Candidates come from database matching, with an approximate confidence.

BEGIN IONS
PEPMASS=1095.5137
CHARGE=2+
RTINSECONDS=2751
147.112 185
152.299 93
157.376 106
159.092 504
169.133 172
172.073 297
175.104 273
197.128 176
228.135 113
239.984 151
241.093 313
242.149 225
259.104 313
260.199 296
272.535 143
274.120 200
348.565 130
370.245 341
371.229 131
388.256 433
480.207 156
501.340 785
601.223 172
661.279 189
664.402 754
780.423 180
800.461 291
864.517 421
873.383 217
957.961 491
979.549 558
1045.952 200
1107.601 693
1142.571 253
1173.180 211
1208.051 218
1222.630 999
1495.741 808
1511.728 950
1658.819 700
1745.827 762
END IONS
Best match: NGSWSFSW[Oxidation]DQDSLYLQLK
Probability correct: 70%
Fragment matches:
m/z 1222.630: y10
m/z 1511.728: y12
m/z 501.340: y4
m/z 1745.827: y14
m/z 664.402: y5
m/z 1658.819: y13
m/z 1107.601: y9
m/z 979.549: y8
m/z 159.092: imm W
m/z 957.961: y15-NH3²⁺
m/z 388.256: y3
m/z 864.517: y7
m/z 370.245: y3-H2O
m/z 259.104: b3
m/z 241.093: b3-H2O
m/z 172.073: b2
m/z 260.199: y2
m/z 242.149: internal LQ
m/z 274.120: internal SW
m/z 661.279: b6-H2O
m/z 147.112: y1
m/z 371.229: y3-NH3

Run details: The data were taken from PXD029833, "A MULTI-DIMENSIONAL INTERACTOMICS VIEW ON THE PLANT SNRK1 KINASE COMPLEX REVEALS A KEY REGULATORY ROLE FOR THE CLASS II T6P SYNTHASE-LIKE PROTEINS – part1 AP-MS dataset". Sample organism: Arabidopsis thaliana. Enzymatic digestion was performed using trypsin.